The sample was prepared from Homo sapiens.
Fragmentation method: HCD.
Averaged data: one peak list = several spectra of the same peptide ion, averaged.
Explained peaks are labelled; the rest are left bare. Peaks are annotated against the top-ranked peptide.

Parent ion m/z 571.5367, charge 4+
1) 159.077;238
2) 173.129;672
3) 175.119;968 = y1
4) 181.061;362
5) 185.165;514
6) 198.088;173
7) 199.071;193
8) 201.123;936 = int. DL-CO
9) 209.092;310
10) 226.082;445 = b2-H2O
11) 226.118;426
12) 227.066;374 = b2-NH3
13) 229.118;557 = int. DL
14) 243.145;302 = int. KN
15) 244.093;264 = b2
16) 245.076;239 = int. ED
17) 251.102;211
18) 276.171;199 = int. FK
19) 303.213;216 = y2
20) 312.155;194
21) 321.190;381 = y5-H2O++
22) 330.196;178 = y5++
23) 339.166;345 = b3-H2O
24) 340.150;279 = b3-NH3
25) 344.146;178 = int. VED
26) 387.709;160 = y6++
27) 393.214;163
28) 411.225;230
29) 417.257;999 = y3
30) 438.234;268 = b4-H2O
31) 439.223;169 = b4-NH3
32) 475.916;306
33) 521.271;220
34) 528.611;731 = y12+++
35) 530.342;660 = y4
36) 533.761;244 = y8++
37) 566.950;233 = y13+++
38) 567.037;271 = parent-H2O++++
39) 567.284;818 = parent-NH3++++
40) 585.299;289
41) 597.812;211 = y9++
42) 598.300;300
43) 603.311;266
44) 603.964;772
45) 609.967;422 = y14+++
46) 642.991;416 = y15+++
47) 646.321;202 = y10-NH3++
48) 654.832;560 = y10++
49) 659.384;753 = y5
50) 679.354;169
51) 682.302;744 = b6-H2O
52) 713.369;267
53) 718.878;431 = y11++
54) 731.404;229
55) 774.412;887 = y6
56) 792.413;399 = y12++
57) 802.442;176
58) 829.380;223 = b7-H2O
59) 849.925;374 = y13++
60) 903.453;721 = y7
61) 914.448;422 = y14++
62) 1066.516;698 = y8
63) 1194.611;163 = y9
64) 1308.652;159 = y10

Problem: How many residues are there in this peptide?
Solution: The peptide is 18 residues long.

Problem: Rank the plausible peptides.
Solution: {"QDLVEDFKNKYEDEINKR": "confident, 99%"}

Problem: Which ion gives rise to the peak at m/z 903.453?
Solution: The m/z 903.453 peak is y7, meaning the last 7 residues (EDEINKR), charge 1+.

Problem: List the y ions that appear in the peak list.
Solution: y1, y2, y3, y4, y5, y6, y7, y8, y9, y10, y11, y12, y13, y14 and y15.